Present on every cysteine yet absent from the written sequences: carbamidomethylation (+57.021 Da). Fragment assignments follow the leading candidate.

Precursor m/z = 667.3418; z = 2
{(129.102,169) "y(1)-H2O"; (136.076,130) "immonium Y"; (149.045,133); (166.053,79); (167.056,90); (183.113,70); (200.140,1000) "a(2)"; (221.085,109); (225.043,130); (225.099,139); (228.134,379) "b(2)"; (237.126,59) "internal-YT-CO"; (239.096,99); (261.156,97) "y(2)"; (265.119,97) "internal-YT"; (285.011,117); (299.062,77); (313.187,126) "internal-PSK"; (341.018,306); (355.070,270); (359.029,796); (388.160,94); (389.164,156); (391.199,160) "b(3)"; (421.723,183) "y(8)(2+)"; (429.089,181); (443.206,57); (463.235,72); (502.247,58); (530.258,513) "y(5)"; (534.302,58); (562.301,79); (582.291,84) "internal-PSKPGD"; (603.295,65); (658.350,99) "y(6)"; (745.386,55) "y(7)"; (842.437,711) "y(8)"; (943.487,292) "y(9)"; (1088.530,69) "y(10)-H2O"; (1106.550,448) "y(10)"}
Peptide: NIYTPSKPGDNK (confident)
Mods: none; Molecular formula: C58H92N16O20; Calculated monoisotopic mass: 1332.6674 Da; Precursor error: +1.2 ppm; Intensity explained: 59%; Bond coverage: 7 of 11; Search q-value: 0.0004; Organism: Danio rerio; Measured neutral mass: 1332.669 Da

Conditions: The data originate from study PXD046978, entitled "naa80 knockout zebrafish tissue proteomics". The sample derives from Danio rerio. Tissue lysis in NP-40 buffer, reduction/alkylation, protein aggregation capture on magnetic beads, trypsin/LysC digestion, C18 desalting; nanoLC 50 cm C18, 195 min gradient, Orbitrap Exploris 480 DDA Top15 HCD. Sample conditions: material: gut; genotype: wild type. Peptides were produced with trypsin as the protease. Instrument = Orbitrap Exploris 480; fragmentation = HCD.